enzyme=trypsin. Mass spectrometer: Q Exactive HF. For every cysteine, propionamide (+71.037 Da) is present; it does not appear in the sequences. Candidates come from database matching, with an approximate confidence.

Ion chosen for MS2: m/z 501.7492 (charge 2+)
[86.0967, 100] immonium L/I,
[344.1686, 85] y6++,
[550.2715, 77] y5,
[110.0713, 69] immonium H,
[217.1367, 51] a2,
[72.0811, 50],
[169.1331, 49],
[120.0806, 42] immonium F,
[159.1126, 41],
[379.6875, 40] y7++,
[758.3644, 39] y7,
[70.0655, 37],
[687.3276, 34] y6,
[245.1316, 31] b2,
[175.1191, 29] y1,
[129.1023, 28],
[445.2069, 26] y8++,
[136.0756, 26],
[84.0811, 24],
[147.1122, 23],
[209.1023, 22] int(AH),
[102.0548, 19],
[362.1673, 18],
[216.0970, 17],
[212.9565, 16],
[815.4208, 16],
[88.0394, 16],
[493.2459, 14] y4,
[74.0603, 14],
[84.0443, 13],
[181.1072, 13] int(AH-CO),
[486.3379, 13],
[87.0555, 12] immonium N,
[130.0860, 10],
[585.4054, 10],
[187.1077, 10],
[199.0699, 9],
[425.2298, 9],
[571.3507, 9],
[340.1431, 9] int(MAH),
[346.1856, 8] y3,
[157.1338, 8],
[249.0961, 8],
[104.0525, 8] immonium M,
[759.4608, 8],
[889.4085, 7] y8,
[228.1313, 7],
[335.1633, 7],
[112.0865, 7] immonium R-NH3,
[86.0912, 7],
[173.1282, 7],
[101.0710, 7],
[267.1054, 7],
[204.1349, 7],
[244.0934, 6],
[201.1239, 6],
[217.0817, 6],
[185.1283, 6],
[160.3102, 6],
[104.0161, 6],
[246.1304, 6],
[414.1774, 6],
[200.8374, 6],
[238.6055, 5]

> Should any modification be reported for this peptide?
No, none.

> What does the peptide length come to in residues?
9 residues.

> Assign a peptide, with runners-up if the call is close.
LMAHGFGNR (prob. 0.99)